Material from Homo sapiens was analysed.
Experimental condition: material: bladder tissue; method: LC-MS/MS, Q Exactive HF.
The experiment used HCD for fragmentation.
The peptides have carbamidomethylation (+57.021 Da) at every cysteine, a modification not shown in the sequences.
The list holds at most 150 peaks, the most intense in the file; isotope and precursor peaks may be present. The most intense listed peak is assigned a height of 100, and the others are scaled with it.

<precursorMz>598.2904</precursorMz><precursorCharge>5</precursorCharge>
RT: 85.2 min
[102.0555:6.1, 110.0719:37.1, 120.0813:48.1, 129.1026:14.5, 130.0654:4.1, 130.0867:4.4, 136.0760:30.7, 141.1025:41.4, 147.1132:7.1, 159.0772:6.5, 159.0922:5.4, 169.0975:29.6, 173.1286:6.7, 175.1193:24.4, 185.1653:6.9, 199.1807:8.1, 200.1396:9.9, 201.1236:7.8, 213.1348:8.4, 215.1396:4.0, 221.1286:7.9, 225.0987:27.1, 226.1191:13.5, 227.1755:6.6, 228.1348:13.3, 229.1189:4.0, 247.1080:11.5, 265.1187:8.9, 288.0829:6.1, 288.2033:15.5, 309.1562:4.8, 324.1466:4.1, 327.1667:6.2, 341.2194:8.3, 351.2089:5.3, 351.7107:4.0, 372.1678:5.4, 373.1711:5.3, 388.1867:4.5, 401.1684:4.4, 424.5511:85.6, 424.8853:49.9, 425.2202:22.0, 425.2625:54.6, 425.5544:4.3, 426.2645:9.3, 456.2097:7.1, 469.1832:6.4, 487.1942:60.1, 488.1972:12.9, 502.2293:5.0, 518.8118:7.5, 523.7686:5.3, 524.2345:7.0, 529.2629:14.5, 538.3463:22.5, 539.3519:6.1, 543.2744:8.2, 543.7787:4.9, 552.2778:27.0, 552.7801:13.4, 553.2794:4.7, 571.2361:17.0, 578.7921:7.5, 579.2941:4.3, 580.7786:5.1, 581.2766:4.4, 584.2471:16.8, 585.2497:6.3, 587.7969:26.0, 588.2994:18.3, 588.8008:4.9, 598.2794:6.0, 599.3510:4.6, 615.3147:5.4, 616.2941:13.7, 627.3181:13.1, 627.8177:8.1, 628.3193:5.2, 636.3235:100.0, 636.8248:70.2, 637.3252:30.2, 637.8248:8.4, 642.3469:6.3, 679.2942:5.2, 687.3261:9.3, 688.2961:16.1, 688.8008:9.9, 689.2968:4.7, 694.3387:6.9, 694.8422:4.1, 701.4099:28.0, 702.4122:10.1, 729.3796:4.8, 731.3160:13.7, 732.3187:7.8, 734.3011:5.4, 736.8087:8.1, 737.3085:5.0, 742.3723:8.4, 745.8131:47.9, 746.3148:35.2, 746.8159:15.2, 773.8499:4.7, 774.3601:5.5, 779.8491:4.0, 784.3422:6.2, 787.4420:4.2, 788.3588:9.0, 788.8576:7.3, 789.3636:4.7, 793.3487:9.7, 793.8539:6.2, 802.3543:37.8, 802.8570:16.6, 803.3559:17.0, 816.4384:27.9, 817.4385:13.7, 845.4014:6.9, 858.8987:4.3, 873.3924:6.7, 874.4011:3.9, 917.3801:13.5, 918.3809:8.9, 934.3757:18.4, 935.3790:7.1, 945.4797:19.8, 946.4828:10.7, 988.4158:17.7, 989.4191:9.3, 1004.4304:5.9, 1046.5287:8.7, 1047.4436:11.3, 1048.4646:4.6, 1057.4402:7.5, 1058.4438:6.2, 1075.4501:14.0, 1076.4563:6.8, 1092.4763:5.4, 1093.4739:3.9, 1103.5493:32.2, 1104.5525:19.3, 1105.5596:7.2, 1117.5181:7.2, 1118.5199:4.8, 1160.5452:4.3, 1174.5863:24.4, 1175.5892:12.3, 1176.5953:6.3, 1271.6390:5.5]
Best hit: HSFDPFADASKGDDLLPAGTEDYIHIR
Est. probability: 0.99
Mods: none
Calculated mass: 2986.4097 Da
Matched intensity: 81%
Fragment assignments:
- imm. E, 102.0555
- imm. H, 110.0719
- imm. F, 120.0813
- imm. Y, 136.0760
- int(PA-CO), 141.1025
- int(AS), 159.0772
- int(PA), 169.0975
- y1, 175.1193
- int(LL-CO), 199.1807
- int(DL-CO), 201.1236
- y3 2+, 213.1348
- b2, 225.0987
- int(PAG), 226.1191
- int(LL), 227.1755
- int(DL), 229.1189
- int(GDD), 288.0829
- y2, 288.2033
- int(PAGT), 327.1667
- y5 2+, 351.2089
- y5 2+ iso1, 351.7107
- b3, 372.1678
- int(GDDL), 401.1684
- y11 3+, 424.5511
- y11 3+ iso1, 424.8853
- y11 3+ iso2, 425.2202
- y3, 425.2625
- y11 3+ iso3, 425.5544
- y3 iso1, 426.2645
- int(PAGTE), 456.2097
- b4-H2O, 469.1832
- b4, 487.1942
- b4 iso1, 488.1972
- int(PFADA), 502.2293
- y8 2+, 523.7686
- y4, 538.3463
- y4 iso1, 539.3519
- y9-H2O 2+, 543.2744
- y9-H2O 2+ iso1, 543.7787
- y9 2+, 552.2778
- y9 2+ iso1, 552.7801
- y9 2+ iso2, 553.2794
- int(PAGTED), 571.2361
- y10-H2O 2+, 578.7921
- y10-H2O 2+ iso1, 579.2941
- b5, 584.2471
- b5 iso1, 585.2497
- y10 2+, 587.7969
- y10 2+ iso1, 588.2994
- y10 2+ iso2, 588.8008
- y11-H2O 2+, 627.3181
- y11-H2O 2+ iso1, 627.8177
- y11-H2O 2+ iso2, 628.3193
- y11 2+, 636.3235
- y11 2+ iso1, 636.8248
- y11 2+ iso2, 637.3252
- y11 2+ iso3, 637.8248
- b13-H2O 2+, 679.2942
- b13 2+, 688.2961
- b13 2+ iso1, 688.8008
- b13 2+ iso2, 689.2968
- y5, 701.4099
- y5 iso1, 702.4122
- b6, 731.3160
- b6 iso1, 732.3187
- b14-H2O 2+, 736.8087
- b14-H2O 2+ iso1, 737.3085
- b14 2+, 745.8131
- b14 2+ iso1, 746.3148
- b14 2+ iso2, 746.8159
- a7, 774.3601
- b7-H2O, 784.3422
- b15-H2O 2+, 793.3487
- b15-H2O 2+ iso1, 793.8539
- b7, 802.3543
- b7 iso1, 803.3559
- y6, 816.4384
- y6 iso1, 817.4385
- b16 2+, 858.8987
- b8, 917.3801
- b8 iso1, 918.3809
- y7, 945.4797
- y7 iso1, 946.4828
- b9, 988.4158
- b9 iso1, 989.4191
- y8, 1046.5287
- b10-H2O, 1057.4402
- b10-H2O iso1, 1058.4438
- b10, 1075.4501
- b10 iso1, 1076.4563
- y9, 1103.5493
- y9 iso1, 1104.5525
- y9 iso2, 1105.5596
- y10, 1174.5863
- y10 iso1, 1175.5892
- y10 iso2, 1176.5953
- y11, 1271.6390